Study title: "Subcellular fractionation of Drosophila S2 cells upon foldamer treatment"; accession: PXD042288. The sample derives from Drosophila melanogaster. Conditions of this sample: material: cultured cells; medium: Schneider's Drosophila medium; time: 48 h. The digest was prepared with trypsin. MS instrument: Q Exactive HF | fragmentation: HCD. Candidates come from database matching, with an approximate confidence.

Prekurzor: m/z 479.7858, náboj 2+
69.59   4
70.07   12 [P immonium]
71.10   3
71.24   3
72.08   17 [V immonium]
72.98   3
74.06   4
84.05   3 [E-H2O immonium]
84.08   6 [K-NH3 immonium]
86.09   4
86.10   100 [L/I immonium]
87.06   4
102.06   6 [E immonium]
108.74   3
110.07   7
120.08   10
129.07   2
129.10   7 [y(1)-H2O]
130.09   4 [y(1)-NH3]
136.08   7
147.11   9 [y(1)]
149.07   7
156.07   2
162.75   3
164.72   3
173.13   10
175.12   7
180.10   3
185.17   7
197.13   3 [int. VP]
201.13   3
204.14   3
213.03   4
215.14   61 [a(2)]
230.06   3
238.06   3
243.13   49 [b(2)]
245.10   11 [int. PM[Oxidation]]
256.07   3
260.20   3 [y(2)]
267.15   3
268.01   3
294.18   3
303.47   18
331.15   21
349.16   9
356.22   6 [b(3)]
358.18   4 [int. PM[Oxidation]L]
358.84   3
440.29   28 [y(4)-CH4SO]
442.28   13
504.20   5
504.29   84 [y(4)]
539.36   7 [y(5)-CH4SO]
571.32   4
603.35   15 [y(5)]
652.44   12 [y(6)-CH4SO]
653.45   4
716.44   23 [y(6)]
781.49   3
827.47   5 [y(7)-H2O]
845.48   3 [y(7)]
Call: LEIVPM[Oxidation]LK - 0.99
PTMs: oxidation on M6 | Calculated mass: 957.5569 Da | Explained intensity: 70% | Bond coverage: 6 of 7 | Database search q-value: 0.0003 | Protein match: tRNA (guanine(26)-N(2))-dimethyltransferase (Trm1, Q9VK89) | Neutral mass: 957.557 Da